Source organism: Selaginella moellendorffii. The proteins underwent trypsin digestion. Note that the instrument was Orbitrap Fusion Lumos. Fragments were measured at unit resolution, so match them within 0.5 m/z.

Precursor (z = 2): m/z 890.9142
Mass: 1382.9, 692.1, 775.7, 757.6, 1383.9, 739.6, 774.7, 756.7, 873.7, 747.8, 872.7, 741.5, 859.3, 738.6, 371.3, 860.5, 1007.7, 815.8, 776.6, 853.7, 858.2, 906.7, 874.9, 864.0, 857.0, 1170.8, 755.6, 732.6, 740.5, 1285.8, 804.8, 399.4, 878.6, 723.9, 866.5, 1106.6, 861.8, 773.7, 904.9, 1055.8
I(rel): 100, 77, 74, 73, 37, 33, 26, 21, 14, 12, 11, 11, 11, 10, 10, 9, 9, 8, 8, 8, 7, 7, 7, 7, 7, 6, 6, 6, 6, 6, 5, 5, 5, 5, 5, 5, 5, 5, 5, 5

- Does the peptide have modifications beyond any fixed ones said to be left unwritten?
  Yes, specifically oxidation on M8.

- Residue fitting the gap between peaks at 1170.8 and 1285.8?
  A gap of 115.0 fits aspartate (D), residue mass 115.0.

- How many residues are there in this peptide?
  It has 15 residues.

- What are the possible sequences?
  LADVPDYM(+15.99)QGNEVWK
Confidence: almost certain, 99%
Not ruled out: n/a

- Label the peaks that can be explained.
  371.3 is a4 | 399.4 is b4 | 692.1 is y11^2 | 732.6 is y6 | 741.5 is y12^2 | 756.7 is b7-H2O | 774.7 is b7 | 1007.7 is y8 | 1106.6 is b10 | 1170.8 is y9 | 1285.8 is y10 | 1382.9 is y11 | 1383.9 is y11 isotope

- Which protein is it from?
  Uncharacterized protein (SELMODRAFT_430669, D8TA45), residues 667 to 681 (other genes whose proteins hold it: 3).

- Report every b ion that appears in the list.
  b4, b7 and b10.